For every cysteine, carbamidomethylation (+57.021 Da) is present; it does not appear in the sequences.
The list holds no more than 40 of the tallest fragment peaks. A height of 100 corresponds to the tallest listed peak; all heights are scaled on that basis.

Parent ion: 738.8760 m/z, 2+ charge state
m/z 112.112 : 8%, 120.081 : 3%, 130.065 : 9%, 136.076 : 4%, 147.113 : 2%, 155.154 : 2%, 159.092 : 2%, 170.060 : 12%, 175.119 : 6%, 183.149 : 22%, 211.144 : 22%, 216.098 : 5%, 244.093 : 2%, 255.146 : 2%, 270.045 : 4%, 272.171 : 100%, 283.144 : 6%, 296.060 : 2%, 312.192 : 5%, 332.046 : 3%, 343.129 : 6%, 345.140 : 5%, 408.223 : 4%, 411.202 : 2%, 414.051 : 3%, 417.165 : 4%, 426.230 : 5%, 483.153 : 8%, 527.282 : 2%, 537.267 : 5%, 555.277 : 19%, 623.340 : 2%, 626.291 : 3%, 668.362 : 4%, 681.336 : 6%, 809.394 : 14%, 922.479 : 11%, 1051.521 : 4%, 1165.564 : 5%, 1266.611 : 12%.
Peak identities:
- y1+ +R, 175.119
- y2+ +P, 272.171
- y5+ +FFD, 681.336
- y6+ +Q, 809.394
- y7+ +I, 922.479
- y8+ +E, 1051.521
- y9+ +N, 1165.564
- y10+ +T, 1266.611
- b2+ +[Delta:H(2)C(2)]-LA, 211.144
- b3+ +T, 312.192
- b4+ +N, 426.230
- b5+ +E, 555.277
- b6+ +I, 668.362
- y2-NH3+, 255.146
- b4-H2O+, 408.223
- b5-H2O+, 537.267
- a1+, 112.112
- a2+, 183.149
- a5+, 527.282
- TN internal, 216.098
- NE internal, 244.093
- TNE internal, 345.140
- Imm-F, 120.081
Match: [Delta:H(2)C(2)]-LATNEIQFFDPR, 85%
Precursor error: -2.3 ppm; Backbone bonds with an ion: 8 of 11; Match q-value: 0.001; Precursor neutral mass: 1475.737 Da

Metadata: This one is from Nicotiana benthamiana. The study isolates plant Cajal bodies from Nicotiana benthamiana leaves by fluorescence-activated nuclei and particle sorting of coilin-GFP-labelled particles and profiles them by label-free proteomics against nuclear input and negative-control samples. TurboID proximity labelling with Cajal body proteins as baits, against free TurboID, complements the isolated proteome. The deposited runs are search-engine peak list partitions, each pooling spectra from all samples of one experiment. The sample: material: leaf; extract: streptavidin-enriched biotinylated proteins; treatment: biotin labelling; method: Q Exactive HF, top7; pooled peak list. Proteolysis was carried out with trypsin. These are deconvoluted peaks, so an ion of higher charge, the precursor included, can appear at its 1+ m/z.